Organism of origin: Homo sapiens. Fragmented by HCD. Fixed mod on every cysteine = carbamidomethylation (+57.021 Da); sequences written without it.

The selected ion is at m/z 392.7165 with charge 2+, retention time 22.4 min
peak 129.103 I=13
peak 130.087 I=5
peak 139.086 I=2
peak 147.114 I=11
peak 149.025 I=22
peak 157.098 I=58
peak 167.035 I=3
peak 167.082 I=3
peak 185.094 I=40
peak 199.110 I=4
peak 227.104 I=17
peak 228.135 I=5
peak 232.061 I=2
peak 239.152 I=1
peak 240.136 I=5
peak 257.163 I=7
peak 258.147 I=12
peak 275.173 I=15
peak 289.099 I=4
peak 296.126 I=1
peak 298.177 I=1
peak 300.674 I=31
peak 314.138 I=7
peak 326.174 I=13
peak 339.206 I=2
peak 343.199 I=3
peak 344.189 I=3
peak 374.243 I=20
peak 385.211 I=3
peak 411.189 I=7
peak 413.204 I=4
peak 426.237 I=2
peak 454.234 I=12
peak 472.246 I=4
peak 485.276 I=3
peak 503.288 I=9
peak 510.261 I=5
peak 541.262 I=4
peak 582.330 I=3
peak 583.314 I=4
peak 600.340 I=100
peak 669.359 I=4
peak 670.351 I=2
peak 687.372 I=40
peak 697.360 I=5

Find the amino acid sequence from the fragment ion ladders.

Precursor: m/z 392.7165; charge: 2+; neutral mass: 783.418 Da.

y-ion ladder, read starting at the C-terminus, from H2O plus a proton (19.018):
y1 147.114: +128.096 = K
y2 275.173: +128.059 = Q
y3 374.243: +99.070 = V
y4 503.288: +129.045 = E
y5 600.340: +97.052 = P
y6 687.372: +87.032 = S
Remaining mass between the last y ion and MH+: 97.05 = P

b ions: N-terminus first, starting mass one proton (1.007):
b2 185.094: +184.087 = a gap consistent with P + S
b4 411.189: +226.095 = a gap consistent with E + P
b5 510.261: +99.072 = V
Last b -> MH+ - H2O (whole peptide): 256.15 = a gap consistent with K + Q

The sequence assigned to this spectrum is PSPEVQK, and its computed mass is 783.413 Da.

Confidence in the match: 99%
Interpreted peaks: y1-18 at 129.103, y1-17 at 130.087, y1 at 147.114, a2 at 157.098, b2-18 at 167.082, b2 at 185.094, internal PE-28 at 199.110, internal PE at 227.104, internal VQ at 228.135, y2-18 at 257.163, y2-17 at 258.147, y2 at 275.173, internal SPE-18 at 296.126, y5(2+) at 300.674, internal SPE at 314.138, internal PEV at 326.174, y6(2+) at 344.189, y3 at 374.243, b4 at 411.189, internal SPEV at 413.204, internal PEVQ at 454.234, y4-18 at 485.276, y4 at 503.288, b5 at 510.261, y5-18 at 582.330, y5-17 at 583.314, y5 at 600.340, y6-18 at 669.359, y6-17 at 670.351, y6 at 687.372